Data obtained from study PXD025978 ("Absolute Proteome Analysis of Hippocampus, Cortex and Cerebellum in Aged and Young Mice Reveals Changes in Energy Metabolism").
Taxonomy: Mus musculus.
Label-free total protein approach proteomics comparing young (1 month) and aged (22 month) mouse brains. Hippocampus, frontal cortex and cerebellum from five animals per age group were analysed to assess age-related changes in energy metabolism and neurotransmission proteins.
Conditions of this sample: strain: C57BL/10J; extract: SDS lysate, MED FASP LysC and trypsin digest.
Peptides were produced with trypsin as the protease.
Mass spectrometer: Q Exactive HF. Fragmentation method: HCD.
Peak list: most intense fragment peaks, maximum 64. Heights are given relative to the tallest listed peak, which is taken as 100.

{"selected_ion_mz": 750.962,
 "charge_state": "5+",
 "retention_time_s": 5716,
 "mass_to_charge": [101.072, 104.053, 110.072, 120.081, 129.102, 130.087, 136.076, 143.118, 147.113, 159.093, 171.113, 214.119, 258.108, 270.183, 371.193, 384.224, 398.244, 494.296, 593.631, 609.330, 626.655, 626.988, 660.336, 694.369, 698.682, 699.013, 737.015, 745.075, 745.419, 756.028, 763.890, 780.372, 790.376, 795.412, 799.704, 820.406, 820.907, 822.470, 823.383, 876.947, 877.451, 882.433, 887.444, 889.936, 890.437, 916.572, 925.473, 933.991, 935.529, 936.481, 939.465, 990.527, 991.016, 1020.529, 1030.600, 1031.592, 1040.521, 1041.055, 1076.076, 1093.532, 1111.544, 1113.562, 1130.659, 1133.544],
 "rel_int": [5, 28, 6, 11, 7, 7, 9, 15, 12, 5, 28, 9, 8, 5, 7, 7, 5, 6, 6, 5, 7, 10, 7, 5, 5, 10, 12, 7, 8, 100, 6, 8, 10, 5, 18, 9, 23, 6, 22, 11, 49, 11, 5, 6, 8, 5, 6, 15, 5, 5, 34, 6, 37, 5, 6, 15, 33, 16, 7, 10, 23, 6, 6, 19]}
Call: none found